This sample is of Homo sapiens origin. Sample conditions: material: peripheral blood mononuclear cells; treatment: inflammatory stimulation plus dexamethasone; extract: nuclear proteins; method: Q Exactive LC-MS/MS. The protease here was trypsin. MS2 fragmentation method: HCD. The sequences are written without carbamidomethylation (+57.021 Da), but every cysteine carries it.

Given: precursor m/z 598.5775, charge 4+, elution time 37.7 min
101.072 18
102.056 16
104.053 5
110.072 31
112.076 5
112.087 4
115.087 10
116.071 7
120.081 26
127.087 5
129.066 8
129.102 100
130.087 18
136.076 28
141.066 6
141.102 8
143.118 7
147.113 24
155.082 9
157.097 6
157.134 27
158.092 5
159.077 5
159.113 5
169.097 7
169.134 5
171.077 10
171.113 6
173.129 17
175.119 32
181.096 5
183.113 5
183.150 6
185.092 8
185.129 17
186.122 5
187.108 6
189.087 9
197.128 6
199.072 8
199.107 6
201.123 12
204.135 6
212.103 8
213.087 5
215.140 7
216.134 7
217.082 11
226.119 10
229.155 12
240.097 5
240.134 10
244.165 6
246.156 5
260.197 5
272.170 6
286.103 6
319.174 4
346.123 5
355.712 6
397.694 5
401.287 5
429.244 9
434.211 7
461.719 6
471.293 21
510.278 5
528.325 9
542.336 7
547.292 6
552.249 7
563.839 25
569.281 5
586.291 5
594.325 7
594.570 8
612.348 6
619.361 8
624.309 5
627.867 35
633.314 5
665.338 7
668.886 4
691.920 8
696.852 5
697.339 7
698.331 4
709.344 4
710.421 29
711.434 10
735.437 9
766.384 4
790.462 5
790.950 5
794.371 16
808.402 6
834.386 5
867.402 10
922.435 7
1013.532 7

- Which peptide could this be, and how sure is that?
  HREELEQSKQAAGGLRAELLR, 99%

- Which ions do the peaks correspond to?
  y12(2+) (627.867) | y1 (175.119) | imm(H) (110.072) | y11(2+) (563.839) | imm(Q) (101.072) | imm(E) (102.056) | b6 (794.371) | y10(2+) (528.325) | y14(2+) (735.437) | precursor-17(4+) M+1 (594.570) | y12-17(2+) (619.361) | y13(2+) (691.920) | precursor-17(4+) (594.325) | b5 (665.338) | b4 (552.249) | b7 (922.435) | b7(2+) (461.719) | y1-17 (158.092) | b10(2+) (633.314) | b10-18(2+) (624.309) | y15-17(2+) (790.950) | y15-18(2+) (790.462) | b6(2+) (397.694) | y3 (401.287) | b9(2+) (569.281) | imm(R-17) (112.087) | a6 (766.384)

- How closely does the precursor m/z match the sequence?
  The calculated m/z is 598.5767, so the error is +1.3 ppm.

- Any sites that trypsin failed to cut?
  3 skipped, after R2, K9 and R16.

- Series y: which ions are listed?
  y1, y3, y10, y11, y12, y13 and y14.